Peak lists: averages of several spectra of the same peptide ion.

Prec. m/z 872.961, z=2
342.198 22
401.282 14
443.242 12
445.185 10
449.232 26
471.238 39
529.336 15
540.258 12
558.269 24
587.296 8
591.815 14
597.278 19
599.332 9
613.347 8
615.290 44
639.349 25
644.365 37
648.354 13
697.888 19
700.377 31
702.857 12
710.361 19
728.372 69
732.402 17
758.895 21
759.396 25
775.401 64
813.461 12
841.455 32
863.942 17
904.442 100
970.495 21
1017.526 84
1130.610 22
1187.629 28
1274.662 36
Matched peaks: 342.198 = b3; 401.282 = y3; 443.242 = a4; 445.185 = int(DLES); 471.238 = b4; 529.336 = y4; 540.258 = b5-H2O; 558.269 = b5; 587.296 = a6; 597.278 = b6-H2O; 615.290 = b6; 644.365 = y5; 700.377 = a7; 710.361 = b7-H2O; 728.372 = b7; 758.895 = y13^2+; 759.396 = y13^2+ isotope; 775.401 = y6; 813.461 = a8; 841.455 = b8; 863.942 = p-H2O^2+; 904.442 = y7; 970.495 = b9; 1017.526 = y8; 1130.610 = y9; 1187.629 = y10; 1274.662 = y11
Plausible peptides:
- LDLESGLLEMDQILR | almost certain
Bonds covered: 11 of 14
Residues the ladder does not order: L1-D2, I13-R15

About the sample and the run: organism=Zea mays. Precursors were fragmented using CID.